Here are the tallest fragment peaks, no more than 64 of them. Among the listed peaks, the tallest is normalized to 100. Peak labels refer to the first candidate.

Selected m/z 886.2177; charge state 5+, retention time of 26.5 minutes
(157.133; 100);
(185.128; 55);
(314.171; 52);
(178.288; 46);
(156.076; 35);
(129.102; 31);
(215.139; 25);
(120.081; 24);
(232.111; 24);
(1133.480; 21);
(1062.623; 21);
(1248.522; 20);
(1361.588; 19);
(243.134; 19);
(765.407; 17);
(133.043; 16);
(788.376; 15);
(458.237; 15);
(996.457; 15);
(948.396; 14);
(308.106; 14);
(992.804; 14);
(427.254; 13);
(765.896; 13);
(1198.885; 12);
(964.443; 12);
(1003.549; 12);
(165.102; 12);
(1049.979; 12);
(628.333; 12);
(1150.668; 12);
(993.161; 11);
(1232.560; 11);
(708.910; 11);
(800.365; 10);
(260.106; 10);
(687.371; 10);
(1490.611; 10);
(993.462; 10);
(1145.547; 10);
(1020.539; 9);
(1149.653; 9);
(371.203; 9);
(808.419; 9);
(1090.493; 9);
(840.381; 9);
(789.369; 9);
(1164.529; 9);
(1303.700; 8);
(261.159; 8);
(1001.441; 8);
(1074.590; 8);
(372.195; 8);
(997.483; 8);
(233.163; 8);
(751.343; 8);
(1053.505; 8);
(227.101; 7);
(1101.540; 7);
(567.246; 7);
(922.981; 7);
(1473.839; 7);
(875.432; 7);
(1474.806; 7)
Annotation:
mz,ion
156.076,y1
371.203,y3
458.237,y4
628.333,y6
788.376,y7
948.396,y8
1133.480,y10
567.246,y10++
1248.522,y11
1361.588,y12
1490.611,y13
1145.547,y31+++
1198.885,y32+++
185.128,b2
314.171,b3
427.254,b4
993.462,b8
875.432,b23+++
157.133,a2
215.139,int. IE-CO
232.111,int. C(+57.02)V-CO
233.163,int. LF-CO
243.134,int. IE
260.106,int. C(+57.02)V
261.159,int. LF
308.106,int. FC(+57.02)
120.081,immonium F
133.043,immonium C(cam)
Proposed peptides:
1. AIELFC(+57.02)VC(+57.02)TNEDPKDRPSAAHIVEALELDGQC(+57.02)C(+57.02)GLSSKH, 90%
Mods: carbamidomethylation on C6, carbamidomethylation on C8, carbamidomethylation on C32 and carbamidomethylation on C33 | Calculated mass: 4426.0450 Da | Mass error: +1.6 ppm | Backbone bonds with an ion: 16 of 38 | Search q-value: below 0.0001 | Protein match: Lymphokine-activated killer T-cell-originated protein kinase (Pbk, Q9JJ78)

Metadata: Organism of origin: Mus musculus. Experimental condition: material: chromatoid body from testis; genotype: Smg6 germ-cell conditional knockout (Ngn3-Cre); extract: DDX4 immunoprecipitation (chromatoid body isolation). Proteolytic enzyme: trypsin. MS2 spectra: HCD, acquired on LTQ Orbitrap Elite.